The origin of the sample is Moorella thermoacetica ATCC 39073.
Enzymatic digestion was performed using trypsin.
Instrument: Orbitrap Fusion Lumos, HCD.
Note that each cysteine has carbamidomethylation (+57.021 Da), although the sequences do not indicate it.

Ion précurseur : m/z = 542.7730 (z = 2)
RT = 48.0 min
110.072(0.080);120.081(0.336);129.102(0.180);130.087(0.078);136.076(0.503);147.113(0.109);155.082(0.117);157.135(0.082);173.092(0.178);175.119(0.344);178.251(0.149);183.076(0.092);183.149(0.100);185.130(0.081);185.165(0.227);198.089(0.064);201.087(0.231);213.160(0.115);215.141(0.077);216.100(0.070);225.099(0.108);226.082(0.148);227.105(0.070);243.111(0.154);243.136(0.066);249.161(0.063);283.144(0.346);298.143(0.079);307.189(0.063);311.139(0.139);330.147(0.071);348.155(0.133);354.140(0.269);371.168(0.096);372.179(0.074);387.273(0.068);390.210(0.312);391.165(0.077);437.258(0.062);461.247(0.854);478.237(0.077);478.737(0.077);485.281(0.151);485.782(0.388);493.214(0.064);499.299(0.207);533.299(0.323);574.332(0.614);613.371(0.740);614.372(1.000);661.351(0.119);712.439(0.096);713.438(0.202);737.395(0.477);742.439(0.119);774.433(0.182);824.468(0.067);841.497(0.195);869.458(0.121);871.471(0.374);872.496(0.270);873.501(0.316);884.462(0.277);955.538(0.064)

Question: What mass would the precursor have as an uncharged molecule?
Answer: M = (m/z − 1.00728) × 2 = 1083.531 Da.

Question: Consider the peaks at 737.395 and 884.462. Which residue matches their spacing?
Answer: The separation is 147.067, consistent with phenylalanine (F) at residue mass 147.068.

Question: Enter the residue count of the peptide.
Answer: 10 residues long.

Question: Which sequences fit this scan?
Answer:
1. EAFYIAGTGR 0.99

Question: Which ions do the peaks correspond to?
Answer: 120.081 F immonium | 136.076 Y immonium | 173.092 a2 | 175.119 y1 | 183.076 b2-H2O | 198.089 internal GTG-H2O | 201.087 b2 | 216.100 internal GTG | 330.147 b3-H2O | 348.155 b3 | 390.210 y4 | 461.247 y5 | 493.214 b4-H2O | 574.332 y6 | 737.395 y7 | 884.462 y8

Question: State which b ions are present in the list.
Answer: b2 and b3.

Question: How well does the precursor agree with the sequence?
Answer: Compared with the calculated m/z (542.7747), the error amounts to -3.2 ppm.

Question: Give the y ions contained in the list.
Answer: y1, y4, y5, y6, y7 and y8.

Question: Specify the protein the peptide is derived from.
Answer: Acetolactate synthase (Moth_2256, Q2RG96), residues 147 to 156 (not unique: other genes encoding it, 1).